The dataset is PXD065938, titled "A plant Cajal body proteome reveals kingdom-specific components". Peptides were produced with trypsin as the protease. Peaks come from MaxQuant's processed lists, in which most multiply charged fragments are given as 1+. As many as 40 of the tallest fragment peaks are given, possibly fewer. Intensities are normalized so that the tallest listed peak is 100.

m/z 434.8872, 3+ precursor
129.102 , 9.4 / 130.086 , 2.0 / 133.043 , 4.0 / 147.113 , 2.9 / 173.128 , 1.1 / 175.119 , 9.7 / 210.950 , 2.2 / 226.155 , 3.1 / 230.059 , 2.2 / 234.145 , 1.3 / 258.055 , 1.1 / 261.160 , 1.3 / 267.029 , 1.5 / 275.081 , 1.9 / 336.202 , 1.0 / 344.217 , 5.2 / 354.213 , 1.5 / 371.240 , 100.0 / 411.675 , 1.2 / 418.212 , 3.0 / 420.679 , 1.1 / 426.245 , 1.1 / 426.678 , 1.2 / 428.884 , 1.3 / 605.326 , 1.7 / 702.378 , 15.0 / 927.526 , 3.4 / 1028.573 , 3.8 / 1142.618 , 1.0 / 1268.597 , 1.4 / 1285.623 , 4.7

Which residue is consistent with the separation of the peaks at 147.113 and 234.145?
Observed 87.032, residue mass 87.032, matched to serine (S).

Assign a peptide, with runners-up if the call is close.
C[Carbamidomethyl]NTPKPGSQVSK, probability 0.99

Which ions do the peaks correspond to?
y1-H2O (129.10); y1-NH3 (130.09); a1 (133.04); y1 (147.11); y2 (234.15); b2-NH3 (258.06); b2 (275.08); precursor-H2O^3 (428.88); y6 (605.33); y7 (702.38); y9 (927.53); y10 (1028.57); y11 (1142.62)

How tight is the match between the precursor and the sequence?
Compared with the calculated m/z (434.8872), the error amounts to 0.0 ppm.

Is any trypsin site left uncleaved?
No missed sites.

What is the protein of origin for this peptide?
RanBP2-type zinc finger protein At1g67325 (LOC104218240, A0A1U7VPW0, Nicotiana sylvestris), residues 216 to 227; the same sequence is also encoded elsewhere (other genes: 1).